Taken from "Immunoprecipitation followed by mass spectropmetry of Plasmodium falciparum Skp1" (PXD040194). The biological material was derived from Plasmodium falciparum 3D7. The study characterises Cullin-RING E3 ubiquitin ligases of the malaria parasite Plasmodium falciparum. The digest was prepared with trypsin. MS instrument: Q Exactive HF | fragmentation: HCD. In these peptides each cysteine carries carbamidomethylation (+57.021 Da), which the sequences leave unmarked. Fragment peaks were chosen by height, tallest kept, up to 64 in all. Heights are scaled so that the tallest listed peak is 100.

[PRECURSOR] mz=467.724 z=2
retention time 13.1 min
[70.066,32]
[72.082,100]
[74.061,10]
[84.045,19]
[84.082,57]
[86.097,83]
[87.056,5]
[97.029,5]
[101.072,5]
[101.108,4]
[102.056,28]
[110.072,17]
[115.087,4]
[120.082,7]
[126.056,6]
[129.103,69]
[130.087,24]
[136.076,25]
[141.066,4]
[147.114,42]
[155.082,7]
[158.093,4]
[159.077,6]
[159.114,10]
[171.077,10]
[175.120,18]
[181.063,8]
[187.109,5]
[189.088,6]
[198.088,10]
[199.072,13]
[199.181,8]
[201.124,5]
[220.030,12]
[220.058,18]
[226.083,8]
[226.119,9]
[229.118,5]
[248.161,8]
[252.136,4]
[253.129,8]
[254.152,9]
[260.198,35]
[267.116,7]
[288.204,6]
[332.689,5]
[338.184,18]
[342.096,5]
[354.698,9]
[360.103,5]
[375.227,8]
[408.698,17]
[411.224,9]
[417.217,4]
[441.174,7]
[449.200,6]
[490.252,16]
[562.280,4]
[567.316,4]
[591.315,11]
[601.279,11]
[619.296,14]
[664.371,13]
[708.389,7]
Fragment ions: y1 +K = 147.114, y2 +I = 260.198, y3 +D = 375.227, y4 +N(+0.98) = 490.252, y5 +E = 619.296, y1-H2O = 129.103, y1-NH3 = 130.087, b2-H2O = 199.072, a1 = 102.056, a2 = 189.088, internal EN(+0.98)D-H2O = 342.096, internal EN(+0.98)D = 360.103, Imm-V = 72.082, Imm-E-H2O = 84.045, Imm-K-NH3 = 84.082, Imm-L/I = 86.097, Imm-K = 101.108
Peptide matches:
* ESVEN(+0.98)DIK 0.99
Modifications: deamidation on N5
Calculated monoisotopic mass: 933.4291 Da
Cleavages seen: 5 of 7
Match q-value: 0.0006
Protein: Merozoite surface protein 1 (MSP1, Q8I0U8)
Protein positions: 1432-1439
Organism: Plasmodium falciparum